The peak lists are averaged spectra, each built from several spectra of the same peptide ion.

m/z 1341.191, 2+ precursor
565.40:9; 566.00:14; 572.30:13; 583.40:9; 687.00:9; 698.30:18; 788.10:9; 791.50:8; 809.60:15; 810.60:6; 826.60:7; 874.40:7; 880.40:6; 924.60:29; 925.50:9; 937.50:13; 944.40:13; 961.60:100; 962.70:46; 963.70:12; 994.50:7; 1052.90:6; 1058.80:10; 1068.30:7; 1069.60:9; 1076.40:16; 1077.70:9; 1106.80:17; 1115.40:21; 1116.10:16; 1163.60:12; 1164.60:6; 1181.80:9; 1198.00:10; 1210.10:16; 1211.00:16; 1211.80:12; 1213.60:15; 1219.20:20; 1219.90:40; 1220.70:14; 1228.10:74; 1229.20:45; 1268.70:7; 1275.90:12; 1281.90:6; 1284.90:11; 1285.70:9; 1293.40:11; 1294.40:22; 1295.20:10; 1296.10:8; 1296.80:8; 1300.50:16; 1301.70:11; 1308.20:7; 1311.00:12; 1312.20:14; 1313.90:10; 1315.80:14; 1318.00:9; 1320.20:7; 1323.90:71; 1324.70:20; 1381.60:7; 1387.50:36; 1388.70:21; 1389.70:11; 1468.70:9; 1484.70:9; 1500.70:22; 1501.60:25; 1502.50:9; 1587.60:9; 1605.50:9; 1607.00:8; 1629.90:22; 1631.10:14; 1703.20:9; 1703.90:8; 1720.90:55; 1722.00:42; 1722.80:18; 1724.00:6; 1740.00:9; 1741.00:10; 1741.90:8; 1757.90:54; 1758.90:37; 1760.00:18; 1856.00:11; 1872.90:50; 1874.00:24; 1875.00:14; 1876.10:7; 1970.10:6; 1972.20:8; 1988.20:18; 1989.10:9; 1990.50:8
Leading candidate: ILPELKDDKEISSHDSSTNGLINR
How sure: 0.99
PTMs: none
Chemical formula: C113H189N33O42
Protein match: Glucose-6-phosphate isomerase (pgi, P0A6T1)
Position in protein: 520-543
Order not shown by the fragments: P3-L5, S17-N19, G20-R24
Peaks accounted for: 572.30 -> y(5), 791.50 -> b(7)-H2O, 809.60 -> b(7), 810.60 -> b(7) M+1, 874.40 -> y(8), 924.60 -> b(8), 925.50 -> b(8) M+1, 944.40 -> y(9)-NH3, 961.60 -> y(9), 962.70 -> y(9) M+1, 994.50 -> y(18)^2+, 1058.80 -> y(19)^2+, 1076.40 -> y(10), 1163.60 -> b(10)-H2O, 1181.80 -> b(10), 1213.60 -> y(11), 1228.10 -> y(22)^2+, 1284.90 -> y(23)^2+, 1300.50 -> y(12), 1301.70 -> y(12) M+1, 1381.60 -> b(12), 1387.50 -> y(13), 1388.70 -> y(13) M+1, 1468.70 -> b(13), 1500.70 -> y(14), 1501.60 -> y(14) M+1, 1629.90 -> y(15), 1631.10 -> y(15) M+1, 1703.90 -> b(15)-NH3, 1720.90 -> b(15), 1722.00 -> b(15) M+1, 1757.90 -> y(16), 1758.90 -> y(16) M+1, 1872.90 -> y(17), 1874.00 -> y(17) M+1, 1970.10 -> y(18)-H2O, 1988.20 -> y(18), 1989.10 -> y(18) M+1

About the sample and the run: This one is from Escherichia coli. Fragmentation was done with CID. Fragment m/z values are accurate only to about 0.5.